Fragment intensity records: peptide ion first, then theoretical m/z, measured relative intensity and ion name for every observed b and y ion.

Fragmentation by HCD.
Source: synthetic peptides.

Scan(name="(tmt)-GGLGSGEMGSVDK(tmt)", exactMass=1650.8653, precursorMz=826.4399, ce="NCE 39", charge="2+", masses=np.array([287.192, 344.213, 376.276, 457.297, 491.303, 514.319, 590.371, 601.351, 658.372, 677.403, 734.425, 787.415, 865.465, 918.455, 975.477, 994.508, 1051.529, 1062.509, 1138.561, 1161.577, 1195.583, 1276.604, 1365.688]), heights=np.array([13, 28, 100, 23, 21, 17, 8, 13, 10, 7, 16, 30, 10, 11, 7, 3, 5, 10, 3, 4, 6, 13, 2]), ann=["b1", "b2", "y1", "b3", "y2", "b4", "y3", "b5", "b6", "y4", "y5", "b7", "y6", "b8", "b9", "y7", "y8", "b10", "y9", "b11", "y10", "b12", "y12"])

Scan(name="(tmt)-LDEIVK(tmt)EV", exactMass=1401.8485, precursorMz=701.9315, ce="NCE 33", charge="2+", masses=np.array([343.254, 458.281, 578.871, 587.324, 604.387, 643.392, 700.408, 703.455, 799.476, 816.539, 945.582, 1060.609]), heights=np.array([100, 97, 53, 46, 45, 95, 45, 51, 32, 24, 40, 33]), ann=["b1", "b2", "b6++", "b3", "y3", "b7++", "b4", "y4", "b5", "y5", "y6", "y7"])

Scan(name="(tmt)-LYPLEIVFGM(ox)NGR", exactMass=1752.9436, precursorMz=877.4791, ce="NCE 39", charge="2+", masses=np.array([175.119, 232.140, 343.254, 346.183, 506.318, 550.240, 603.370, 697.309, 716.454, 796.377, 845.497, 909.461, 958.581, 1057.650, 1204.718, 1248.641]), heights=np.array([5, 3, 82, 6, 49, 1, 2, 1, 4, 1, 100, 1, 7, 5, 1, 3]), ann=["y1", "y2", "b1", "y3", "b2", "y5", "b3", "y6", "b4", "y7", "b5", "y8", "b6", "b7", "b8", "y11"])